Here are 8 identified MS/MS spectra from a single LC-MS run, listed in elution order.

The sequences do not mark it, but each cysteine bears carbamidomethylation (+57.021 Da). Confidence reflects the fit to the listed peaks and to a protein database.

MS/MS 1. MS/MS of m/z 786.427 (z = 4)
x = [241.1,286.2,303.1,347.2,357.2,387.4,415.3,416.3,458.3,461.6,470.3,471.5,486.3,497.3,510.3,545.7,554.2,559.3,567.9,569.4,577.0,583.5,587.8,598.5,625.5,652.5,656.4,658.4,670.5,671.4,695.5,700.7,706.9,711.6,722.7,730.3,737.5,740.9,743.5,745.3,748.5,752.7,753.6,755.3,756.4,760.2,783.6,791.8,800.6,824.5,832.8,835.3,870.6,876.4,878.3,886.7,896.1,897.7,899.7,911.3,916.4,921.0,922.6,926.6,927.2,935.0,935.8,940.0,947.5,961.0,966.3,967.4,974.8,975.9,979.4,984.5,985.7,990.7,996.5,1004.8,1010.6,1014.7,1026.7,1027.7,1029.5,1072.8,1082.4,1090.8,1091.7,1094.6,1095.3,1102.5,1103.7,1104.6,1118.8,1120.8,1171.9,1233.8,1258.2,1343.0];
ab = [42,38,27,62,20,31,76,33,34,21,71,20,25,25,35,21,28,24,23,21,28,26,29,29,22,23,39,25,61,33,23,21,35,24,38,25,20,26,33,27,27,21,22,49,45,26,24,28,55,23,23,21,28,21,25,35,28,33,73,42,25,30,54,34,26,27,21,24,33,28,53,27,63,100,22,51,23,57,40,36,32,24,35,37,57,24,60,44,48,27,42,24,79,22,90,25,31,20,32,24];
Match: REEAPSLRPVPPPISGGGYRPRPVTETAR (99%)
Fragment matches: 286.2 = b2; 347.2 = y3; 387.4 = a3 or y7^2; 415.3 = b3; 470.3 = b8^2; 486.3 = b4; 583.5 = b5; 658.4 = y6-H2O; 670.5 = b6 or y19^3; 783.6 = b7; 886.7 = y25^3; 899.7 = b18^2; 996.5 = y28^3; 1004.8 = y19^2; 1026.7 = y9

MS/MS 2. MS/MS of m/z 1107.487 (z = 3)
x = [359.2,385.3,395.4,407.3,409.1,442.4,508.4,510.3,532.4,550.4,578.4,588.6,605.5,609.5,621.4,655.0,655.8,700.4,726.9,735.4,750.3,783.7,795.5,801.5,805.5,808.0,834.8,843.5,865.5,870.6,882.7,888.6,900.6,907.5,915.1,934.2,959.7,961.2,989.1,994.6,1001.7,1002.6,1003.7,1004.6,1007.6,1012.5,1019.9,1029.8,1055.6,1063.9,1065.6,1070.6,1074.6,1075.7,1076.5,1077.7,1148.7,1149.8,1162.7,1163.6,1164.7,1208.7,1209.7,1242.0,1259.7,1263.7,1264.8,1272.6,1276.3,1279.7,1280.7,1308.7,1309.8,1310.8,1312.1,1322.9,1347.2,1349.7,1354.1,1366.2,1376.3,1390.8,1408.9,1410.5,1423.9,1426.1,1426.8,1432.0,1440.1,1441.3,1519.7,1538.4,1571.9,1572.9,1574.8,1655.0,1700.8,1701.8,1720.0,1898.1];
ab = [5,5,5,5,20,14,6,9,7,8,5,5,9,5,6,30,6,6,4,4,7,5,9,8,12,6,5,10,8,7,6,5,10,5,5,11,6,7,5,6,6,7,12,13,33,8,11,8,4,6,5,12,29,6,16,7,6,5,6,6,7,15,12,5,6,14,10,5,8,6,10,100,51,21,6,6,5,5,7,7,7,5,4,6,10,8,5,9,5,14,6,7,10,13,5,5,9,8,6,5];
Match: LAKEYEATLEDCCAKDDPHACYATVFDK (99%)
Fragment matches: 442.4 = b4; 508.4 = y4; 510.3 = b9^2; 605.5 = b5; 609.5 = y5; 655.0 = y11^2; 805.5 = b7; 843.5 = y7; 888.6 = b8-H2O; 1001.7 = b9-H2O; 1002.6 = b9-NH3; 1003.7 = y25^3 or y8; 1029.8 = y17^2; 1055.6 = b18^2; 1074.6 = y9; 1075.7 = y9 isotope; 1148.7 = b10; 1149.8 = b10 isotope; 1263.7 = b11; 1264.8 = b11 isotope; 1308.7 = y11; 1309.8 = y11 isotope; 1349.7 = y23-H2O^2; 1423.9 = y12 or b12

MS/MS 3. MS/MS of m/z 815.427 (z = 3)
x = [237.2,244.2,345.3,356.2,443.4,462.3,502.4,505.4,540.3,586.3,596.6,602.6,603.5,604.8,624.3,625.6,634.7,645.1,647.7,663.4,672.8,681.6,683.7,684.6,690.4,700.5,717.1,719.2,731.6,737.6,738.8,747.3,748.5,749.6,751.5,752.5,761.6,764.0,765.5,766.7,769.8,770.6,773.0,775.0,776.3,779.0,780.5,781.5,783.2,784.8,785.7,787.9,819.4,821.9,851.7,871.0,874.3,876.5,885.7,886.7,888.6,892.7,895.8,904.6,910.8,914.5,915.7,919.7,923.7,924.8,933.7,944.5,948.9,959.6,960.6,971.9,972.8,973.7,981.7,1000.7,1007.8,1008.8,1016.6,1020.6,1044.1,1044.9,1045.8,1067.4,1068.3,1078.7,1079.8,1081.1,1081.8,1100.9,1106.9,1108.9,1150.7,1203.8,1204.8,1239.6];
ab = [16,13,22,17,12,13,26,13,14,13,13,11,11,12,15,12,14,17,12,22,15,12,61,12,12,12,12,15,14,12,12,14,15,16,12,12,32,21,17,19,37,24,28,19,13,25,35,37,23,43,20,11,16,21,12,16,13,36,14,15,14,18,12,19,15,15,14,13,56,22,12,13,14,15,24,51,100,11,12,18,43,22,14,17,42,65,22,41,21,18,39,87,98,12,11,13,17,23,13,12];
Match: SRLPGIVAEGRNDLYVSDAFHK (99%)
Fragment matches: 244.2 = b2; 502.4 = y4; 683.7 = b13^2; 761.6 = y13^2; 821.9 = b15^2; 914.5 = b17^2; 923.7 = b9; 924.8 = b9 isotope; 971.9 = b18^2; 1007.8 = b19^2; 1044.9 = y19^2; 1079.8 = y9; 1081.1 = b20^2

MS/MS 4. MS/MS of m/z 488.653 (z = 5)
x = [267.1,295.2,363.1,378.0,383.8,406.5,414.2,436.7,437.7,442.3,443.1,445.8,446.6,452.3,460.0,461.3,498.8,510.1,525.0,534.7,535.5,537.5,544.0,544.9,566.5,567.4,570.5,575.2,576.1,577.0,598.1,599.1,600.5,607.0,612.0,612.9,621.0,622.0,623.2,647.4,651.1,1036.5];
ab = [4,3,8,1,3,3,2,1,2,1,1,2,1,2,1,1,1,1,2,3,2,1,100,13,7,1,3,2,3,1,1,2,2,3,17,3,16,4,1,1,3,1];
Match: FFTFHADICTLPDTEKQIKK (90%)
Fragment matches: 267.1 = a2; 295.2 = b2; 544.0 = y9^2; 570.5 = b9^2; 600.5 = y10^2; 612.0 = b10-H2O^2; 621.0 = b10^2; 651.1 = y11^2

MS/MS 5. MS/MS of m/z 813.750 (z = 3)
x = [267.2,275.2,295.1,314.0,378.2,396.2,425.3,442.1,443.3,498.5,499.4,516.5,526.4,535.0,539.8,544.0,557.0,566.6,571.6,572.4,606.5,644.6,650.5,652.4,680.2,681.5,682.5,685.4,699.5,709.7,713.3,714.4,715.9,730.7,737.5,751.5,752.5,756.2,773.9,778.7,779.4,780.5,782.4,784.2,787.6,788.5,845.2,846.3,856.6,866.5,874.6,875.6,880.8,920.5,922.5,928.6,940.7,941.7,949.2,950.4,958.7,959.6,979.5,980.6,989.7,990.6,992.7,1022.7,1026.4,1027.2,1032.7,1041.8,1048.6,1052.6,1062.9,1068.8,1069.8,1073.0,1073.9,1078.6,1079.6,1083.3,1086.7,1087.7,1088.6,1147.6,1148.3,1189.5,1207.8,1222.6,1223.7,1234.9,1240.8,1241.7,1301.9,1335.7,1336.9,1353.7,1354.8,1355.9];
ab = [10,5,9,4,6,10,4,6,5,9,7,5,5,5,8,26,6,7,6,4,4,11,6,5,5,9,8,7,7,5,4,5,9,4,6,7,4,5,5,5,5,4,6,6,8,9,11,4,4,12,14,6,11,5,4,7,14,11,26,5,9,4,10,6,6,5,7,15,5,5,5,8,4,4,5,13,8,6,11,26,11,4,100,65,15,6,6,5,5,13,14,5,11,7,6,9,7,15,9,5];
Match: FFTFHADICTLPDTEKQIKK (99%)
Fragment matches: 267.2 = a2; 275.2 = y2; 295.1 = b2; 396.2 = b3; 516.5 = y4; 544.0 = y9^2; 644.6 = y5; 715.9 = y18^3; 751.5 = b6; 752.5 = b6 isotope; 787.6 = y13^2; 845.2 = y14^2; 856.6 = y7-H2O; 866.5 = b7; 874.6 = y7; 875.6 = y7 isotope; 880.8 = y15^2; 949.2 = y16^2; 979.5 = b8; 980.6 = b8 isotope; 989.7 = y8; 1022.7 = y17^2; 1086.7 = y9; 1087.7 = y9 isotope; 1222.6 = b10-H2O; 1240.8 = b10; 1241.7 = b10 isotope; 1335.7 = b11-H2O; 1336.9 = b11-H2O isotope; 1353.7 = b11; 1354.8 = b11 isotope

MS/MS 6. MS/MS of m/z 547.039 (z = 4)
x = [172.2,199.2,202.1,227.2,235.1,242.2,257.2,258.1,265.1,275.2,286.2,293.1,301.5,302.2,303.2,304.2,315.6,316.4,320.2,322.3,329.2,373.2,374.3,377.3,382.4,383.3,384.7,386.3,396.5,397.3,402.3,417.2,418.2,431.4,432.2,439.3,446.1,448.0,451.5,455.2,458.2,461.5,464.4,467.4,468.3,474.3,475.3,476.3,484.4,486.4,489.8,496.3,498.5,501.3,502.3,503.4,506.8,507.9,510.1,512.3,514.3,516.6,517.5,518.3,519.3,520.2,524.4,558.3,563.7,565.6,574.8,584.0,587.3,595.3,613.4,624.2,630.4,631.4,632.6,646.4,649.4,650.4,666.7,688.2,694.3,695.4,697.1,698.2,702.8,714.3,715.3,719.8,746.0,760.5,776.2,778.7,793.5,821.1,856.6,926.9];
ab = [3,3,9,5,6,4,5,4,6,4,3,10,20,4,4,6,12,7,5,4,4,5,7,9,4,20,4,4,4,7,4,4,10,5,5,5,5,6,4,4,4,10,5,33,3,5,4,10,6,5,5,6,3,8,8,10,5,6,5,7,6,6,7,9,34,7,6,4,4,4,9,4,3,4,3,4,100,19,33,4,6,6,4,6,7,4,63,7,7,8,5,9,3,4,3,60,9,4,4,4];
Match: YRGPGVYEDLQNYILEKK (99%)
Fragment matches: 275.2 = y2; 302.2 = b2-H2O; 315.6 = b6^2 or y5^2; 320.2 = b2; 377.3 = b3; 386.3 = y3-H2O; 474.3 = b4; 503.4 = a5; 517.5 = y4; 518.3 = y8^2; 519.3 = b9^2; 574.8 = y9^2; 630.4 = b6 or y5; 632.6 = y10^2; 697.1 = y11^2 or b12^2; 778.7 = y12^2 or b13^2; 793.5 = b7 or y6

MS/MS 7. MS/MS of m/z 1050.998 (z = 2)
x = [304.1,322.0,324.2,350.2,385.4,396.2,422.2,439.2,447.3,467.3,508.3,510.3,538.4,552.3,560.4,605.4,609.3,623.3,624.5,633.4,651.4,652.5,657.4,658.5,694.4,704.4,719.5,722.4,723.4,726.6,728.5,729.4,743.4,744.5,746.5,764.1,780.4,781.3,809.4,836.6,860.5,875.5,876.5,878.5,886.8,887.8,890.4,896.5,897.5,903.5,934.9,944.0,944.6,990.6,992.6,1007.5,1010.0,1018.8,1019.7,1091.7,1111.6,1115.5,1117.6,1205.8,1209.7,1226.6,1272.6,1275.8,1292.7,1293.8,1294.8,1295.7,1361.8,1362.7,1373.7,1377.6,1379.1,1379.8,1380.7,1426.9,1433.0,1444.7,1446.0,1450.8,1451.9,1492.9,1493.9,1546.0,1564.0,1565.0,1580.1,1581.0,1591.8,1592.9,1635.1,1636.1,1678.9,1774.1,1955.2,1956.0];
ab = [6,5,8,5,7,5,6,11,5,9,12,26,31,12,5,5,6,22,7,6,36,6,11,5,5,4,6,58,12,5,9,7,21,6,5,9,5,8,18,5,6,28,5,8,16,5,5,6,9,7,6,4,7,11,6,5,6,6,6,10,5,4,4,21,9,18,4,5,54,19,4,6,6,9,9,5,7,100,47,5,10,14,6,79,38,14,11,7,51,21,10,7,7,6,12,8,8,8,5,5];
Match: VDDHALASSNTDFAFSLYK (99%)
Fragment matches: 439.2 = a4; 467.3 = b4; 510.3 = y4 or a5; 538.4 = b5; 633.4 = b6-H2O; 651.4 = b6; 652.5 = b6 isotope; 657.4 = y5; 658.5 = y5 isotope; 694.4 = a7; 704.4 = b7-H2O; 722.4 = b7; 723.4 = b7 isotope; 728.5 = y6; 809.4 = b8; 875.5 = y7; 876.5 = y7 isotope; 878.5 = b9-H2O; 886.8 = y16^2; 896.5 = b9; 944.0 = y17^2; 990.6 = y8; 1091.7 = y9; 1111.6 = b11; 1205.8 = y10; 1226.6 = b12; 1292.7 = y11; 1293.8 = y11 isotope; 1361.8 = y12-H2O; 1362.7 = y12-NH3; 1373.7 = b13; 1379.8 = y12; 1380.7 = y12 isotope; 1426.9 = b14-H2O; 1444.7 = b14; 1450.8 = y13; 1451.9 = y13 isotope; 1546.0 = y14-H2O; 1564.0 = y14; 1565.0 = y14 isotope; 1591.8 = b15; 1592.9 = b15 isotope; 1678.9 = b16

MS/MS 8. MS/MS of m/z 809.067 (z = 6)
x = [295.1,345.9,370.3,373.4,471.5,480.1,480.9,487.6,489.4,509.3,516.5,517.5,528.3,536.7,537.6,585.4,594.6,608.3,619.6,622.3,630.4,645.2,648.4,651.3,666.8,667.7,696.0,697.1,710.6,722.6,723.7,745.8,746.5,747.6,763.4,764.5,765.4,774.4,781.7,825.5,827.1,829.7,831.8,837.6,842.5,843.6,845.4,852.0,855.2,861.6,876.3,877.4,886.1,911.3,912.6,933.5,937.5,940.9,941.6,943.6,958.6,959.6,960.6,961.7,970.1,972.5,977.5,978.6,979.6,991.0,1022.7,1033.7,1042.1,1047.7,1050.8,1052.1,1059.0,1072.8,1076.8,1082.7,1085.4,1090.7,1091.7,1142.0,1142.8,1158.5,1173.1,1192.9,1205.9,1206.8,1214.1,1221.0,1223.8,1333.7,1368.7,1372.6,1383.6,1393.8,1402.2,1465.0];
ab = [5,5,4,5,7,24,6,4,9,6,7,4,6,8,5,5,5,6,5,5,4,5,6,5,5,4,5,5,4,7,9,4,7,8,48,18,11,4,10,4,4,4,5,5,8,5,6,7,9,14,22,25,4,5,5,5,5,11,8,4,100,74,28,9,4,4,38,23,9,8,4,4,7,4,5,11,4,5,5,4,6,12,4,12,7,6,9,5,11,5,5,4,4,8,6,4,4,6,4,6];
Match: RPCFSDLTLDETYVPKPFDEKFFTFHADICTLPDTEKQIK (98%)
Fragment matches: 480.1 = y8^2; 489.4 = b8^2; 516.5 = y4; 536.7 = y9^2; 630.4 = b5-H2O; 648.4 = b5; 723.7 = y12^2; 746.5 = y6; 763.4 = b6; 764.5 = b6 isotope; 861.6 = y7; 941.6 = y8-NH3; 958.6 = y8; 959.6 = y8 isotope; 977.5 = b8; 978.6 = b8 isotope; 1090.7 = b9; 1091.7 = b9 isotope; 1142.0 = b19^2

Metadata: The origin of the sample is Ovis aries. Conditions of this sample: strain: Ile-de-France; material: granulosa cells from preovulatory follicles; fraction: gel band 2. Protease used: trypsin. Spectra were acquired on LTQ Orbitrap Velos. Fragment m/z values are accurate only to about 0.5.